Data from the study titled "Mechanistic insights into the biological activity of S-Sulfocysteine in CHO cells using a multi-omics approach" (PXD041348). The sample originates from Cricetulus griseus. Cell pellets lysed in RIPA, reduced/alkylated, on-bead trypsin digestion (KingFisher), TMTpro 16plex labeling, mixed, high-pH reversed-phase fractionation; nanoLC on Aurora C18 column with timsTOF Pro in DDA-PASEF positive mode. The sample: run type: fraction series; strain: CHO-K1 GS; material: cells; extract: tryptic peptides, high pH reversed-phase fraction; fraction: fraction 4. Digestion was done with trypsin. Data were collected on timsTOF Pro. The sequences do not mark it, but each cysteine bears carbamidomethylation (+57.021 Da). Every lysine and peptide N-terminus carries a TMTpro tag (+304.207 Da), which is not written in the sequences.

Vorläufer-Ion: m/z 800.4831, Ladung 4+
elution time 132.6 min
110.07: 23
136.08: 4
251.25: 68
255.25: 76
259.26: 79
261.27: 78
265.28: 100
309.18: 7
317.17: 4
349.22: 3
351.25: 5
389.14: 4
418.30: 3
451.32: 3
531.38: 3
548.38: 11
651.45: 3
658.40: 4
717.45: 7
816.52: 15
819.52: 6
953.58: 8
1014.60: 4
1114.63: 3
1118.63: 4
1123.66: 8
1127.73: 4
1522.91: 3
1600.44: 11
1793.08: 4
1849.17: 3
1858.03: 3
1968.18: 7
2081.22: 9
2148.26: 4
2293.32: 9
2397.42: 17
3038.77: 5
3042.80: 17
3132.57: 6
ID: LIEGVHPGSLVEKLPDSPALSK
Reliability: 0.99
Modifications: only the fixed ones
Calculated monoisotopic mass: 3197.8845 Da
Precursor mass error: +5.9 ppm
Intensity explained: 17%
Bond coverage: 11 of 21
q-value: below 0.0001
Fragment assignments:
110.07 → imm H
816.52 → b5
2081.22 → b14
2293.32 → b16
953.58 → b6
1123.66 → y16²⁺
1968.18 → b13
717.45 → b4
819.52 → y5
1793.08 → y11
1118.63 → y8
451.32 → y1
531.38 → b2
418.30 → b1